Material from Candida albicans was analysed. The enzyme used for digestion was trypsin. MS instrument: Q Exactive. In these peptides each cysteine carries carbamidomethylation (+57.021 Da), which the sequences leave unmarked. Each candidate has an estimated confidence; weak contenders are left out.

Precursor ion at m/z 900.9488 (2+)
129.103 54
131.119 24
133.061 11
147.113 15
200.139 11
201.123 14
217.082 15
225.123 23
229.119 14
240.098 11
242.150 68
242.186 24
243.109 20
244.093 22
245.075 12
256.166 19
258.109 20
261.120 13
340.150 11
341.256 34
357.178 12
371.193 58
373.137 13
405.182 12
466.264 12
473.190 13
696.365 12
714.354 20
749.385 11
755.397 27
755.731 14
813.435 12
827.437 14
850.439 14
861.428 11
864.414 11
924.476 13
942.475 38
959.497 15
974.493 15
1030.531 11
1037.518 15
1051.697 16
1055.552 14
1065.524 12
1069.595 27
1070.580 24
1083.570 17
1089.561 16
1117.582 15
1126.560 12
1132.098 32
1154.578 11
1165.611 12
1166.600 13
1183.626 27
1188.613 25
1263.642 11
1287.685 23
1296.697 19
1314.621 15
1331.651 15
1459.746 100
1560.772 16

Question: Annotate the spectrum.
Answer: 133.06 is y1 +N | 261.12 is y2 +Q | 974.49 is y8 | 1331.65 is y11 +EDI | 242.15 is b2 +LQ | 371.19 is b3 +E | 1183.63 is b10 | 1296.70 is b11 +I | 243.11 is y2-H2O | 244.09 is y2-NH3 | 373.14 is y3-NH3 | 1314.62 is y11-NH3 | 225.12 is b2-NH3 | 1165.61 is b10-H2O | 1166.60 is b10-NH3 | 357.18 is internal QEV | 473.19 is internal EVED

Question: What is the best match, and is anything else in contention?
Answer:
- LQEVEDIDKIIDEQN [very strong, 99%]